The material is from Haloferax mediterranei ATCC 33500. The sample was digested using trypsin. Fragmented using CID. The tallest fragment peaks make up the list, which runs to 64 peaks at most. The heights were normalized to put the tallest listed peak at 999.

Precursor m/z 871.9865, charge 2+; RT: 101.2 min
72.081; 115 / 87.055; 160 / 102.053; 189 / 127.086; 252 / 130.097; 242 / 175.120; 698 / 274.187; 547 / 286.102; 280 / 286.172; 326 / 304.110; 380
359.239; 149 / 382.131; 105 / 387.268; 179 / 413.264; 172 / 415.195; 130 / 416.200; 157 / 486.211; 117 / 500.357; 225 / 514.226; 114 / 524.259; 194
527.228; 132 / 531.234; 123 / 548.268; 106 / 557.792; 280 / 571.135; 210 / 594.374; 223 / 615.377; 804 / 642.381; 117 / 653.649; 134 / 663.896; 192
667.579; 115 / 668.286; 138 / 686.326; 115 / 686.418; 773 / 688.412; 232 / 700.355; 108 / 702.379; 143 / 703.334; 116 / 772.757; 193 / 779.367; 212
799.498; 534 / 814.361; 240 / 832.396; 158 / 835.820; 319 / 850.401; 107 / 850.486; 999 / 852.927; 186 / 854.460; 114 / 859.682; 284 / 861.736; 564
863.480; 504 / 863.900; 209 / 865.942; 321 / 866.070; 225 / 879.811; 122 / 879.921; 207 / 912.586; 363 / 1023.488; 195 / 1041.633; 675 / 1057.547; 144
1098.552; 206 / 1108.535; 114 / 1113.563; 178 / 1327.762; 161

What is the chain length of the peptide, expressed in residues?
Number of residues: 15.

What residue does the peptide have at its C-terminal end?
R, arginine.

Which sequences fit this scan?
SSELNK[Carbamyl]ELLADLIVR
Reliability: high

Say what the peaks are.
y1+ (175.120); y2+ (274.187); y3+ (387.268); y4+ (500.357); y5+ (615.377); y6+ (686.418); y7+ (799.498); y8+ (912.586); y9+ (1041.633); y11++ (663.896); b3+ (304.110); b5+ (531.234); b7++ (416.200); b9+ (1057.547); b3-H2O+ (286.102); b7-NH3+ (814.361); parent-NH3++ (863.480); int. NK[Carbamyl]E (415.195); Imm-V (72.081); Imm-N (87.055)

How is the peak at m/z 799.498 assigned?
The ion observed at m/z 799.498 is y7+. It represents the last 7 residues (LADLIVR), charge 1+.